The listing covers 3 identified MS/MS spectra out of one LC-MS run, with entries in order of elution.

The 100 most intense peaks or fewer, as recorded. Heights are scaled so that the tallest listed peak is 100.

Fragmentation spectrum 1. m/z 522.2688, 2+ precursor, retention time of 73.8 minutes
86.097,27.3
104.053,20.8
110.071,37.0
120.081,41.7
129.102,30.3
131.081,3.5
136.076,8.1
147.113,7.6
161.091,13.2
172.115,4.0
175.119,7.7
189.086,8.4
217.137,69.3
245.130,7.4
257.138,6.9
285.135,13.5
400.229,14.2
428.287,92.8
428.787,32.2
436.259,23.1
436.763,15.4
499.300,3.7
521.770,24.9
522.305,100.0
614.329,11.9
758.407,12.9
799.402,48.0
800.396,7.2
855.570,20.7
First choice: MLGQDVGAPR
How sure: firm, 99%
Calculated monoisotopic mass: 1042.5230 Da | Precursor error: +0.1 ppm | Protein: 4-hydroxy-tetrahydrodipicolinate synthase (PP_2036, Q88L99) | Organism: Pseudomonas putida
Peak assignments: 86.097 (imm(L/I)), 104.053 (imm(M)), 175.119 (y1), 217.137 (a2), 245.130 (b2), 400.229 (y4), 499.300 (y5), 614.329 (y6), 799.402 (y8)

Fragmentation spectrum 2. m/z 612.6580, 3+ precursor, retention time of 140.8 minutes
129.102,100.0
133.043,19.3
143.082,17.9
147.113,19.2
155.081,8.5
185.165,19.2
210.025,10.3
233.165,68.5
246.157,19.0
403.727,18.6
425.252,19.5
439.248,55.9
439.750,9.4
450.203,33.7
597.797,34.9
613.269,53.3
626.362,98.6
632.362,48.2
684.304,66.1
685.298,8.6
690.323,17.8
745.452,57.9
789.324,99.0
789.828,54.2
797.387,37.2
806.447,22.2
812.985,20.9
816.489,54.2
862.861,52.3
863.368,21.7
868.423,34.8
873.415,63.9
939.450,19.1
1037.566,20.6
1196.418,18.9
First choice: AALKEAC[Carbamidomethyl]EFALEVEKK
How sure: good, 90%
Calculated monoisotopic mass: 1834.9499 Da | Precursor error: +1.2 ppm | Protein: GTP pyrophosphokinase (relA, Q88MB8) | Organism: Pseudomonas putida
Peak assignments: 129.102 (y1-H2O), 133.043 (imm(C(cam))), 143.082 (b2), 147.113 (y1), 632.362 (y5), 745.452 (y6), 816.489 (y7), 873.415 (b8)

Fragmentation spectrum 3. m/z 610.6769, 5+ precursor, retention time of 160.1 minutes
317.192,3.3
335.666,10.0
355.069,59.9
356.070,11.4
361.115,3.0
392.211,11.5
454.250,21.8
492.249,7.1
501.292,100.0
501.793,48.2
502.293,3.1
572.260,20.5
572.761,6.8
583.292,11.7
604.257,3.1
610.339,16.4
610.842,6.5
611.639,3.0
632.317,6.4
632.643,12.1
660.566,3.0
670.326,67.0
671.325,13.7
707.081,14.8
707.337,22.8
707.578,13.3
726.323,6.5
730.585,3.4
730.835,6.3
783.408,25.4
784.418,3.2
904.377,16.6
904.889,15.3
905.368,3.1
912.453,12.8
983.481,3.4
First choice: MNTLFMHC[Carbamidomethyl]RPGFEGEVC[Carbamidomethyl]AEISEHAAR
How sure: good, 90%
Calculated monoisotopic mass: 3048.3463 Da | Precursor error: +0.6 ppm | Protein: Ribosomal RNA large subunit methyltransferase M (rlmM, Q88L23) | Organism: Pseudomonas putida
Peak assignments: 317.192 (y3), 335.666 (y6^2+), 361.115 (int C[Carbamidomethyl]AE), 392.211 (y7^2+), 454.250 (y4), 492.249 (y9^2+), 572.260 (y10^2+), 572.761 (y10^2+ M+1), 583.292 (y5), 670.326 (y6), 671.325 (y6 M+1), 783.408 (y7), 784.418 (y7 M+1), 904.377 (b15^2+), 912.453 (y8), 983.481 (y9)

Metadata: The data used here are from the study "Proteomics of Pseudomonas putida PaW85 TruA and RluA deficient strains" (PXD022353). Origin (species): Pseudomonas putida KT2440. Sample details: strain: PaW85 (KT2440 isogenic); material: whole cells; genotype: truA deletion; medium: M9 glucose + casamino acids; time: mid-log phase. Protease: trypsin. Tandem mass spectra were obtained on LTQ Orbitrap XL.